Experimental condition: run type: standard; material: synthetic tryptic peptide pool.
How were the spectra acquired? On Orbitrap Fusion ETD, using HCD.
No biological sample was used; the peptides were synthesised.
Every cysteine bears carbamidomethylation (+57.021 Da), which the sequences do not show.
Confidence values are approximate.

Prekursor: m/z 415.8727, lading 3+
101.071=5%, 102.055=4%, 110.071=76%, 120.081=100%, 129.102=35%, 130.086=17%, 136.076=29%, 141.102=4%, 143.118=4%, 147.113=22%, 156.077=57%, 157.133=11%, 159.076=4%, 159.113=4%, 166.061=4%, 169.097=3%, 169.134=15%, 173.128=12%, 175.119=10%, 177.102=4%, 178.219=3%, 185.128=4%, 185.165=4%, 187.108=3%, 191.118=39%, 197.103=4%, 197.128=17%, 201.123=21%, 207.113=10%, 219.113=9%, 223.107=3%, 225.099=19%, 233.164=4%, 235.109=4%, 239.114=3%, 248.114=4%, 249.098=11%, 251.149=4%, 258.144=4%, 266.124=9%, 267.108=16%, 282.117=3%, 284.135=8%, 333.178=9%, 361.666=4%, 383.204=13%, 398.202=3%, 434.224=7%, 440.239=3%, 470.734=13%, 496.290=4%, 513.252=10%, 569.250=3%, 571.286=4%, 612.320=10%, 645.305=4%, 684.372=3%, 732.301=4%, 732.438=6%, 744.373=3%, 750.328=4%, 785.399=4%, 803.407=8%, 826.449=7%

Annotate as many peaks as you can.
y1 +H 156.077
y2 +Q 284.135
y3 +V 383.204
y4 +L 496.290
y7 +GSY 803.407
y8(2+) +H 470.734
b2 +AF 219.113
b7 750.328
y2-H2O 266.124
y2-NH3 267.108
y7-H2O 785.399
b6-H2O 569.250
b7-H2O 732.301
a2 191.118
internal SH-CO 197.103
internal FS-CO 207.113
internal SH 225.099
internal FS 235.109
internal SHG 282.117
immonium Q 101.071
immonium H 110.071
immonium F 120.081
immonium Y 136.076

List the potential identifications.
AFSHGSYLVQH
Conf.: 0.99

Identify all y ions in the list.
y1, y2, y3, y4, y7 and y8.

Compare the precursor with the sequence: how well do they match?
Theoretical m/z 415.8719; mass error +2.0 ppm.

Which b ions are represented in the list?
b2 and b7.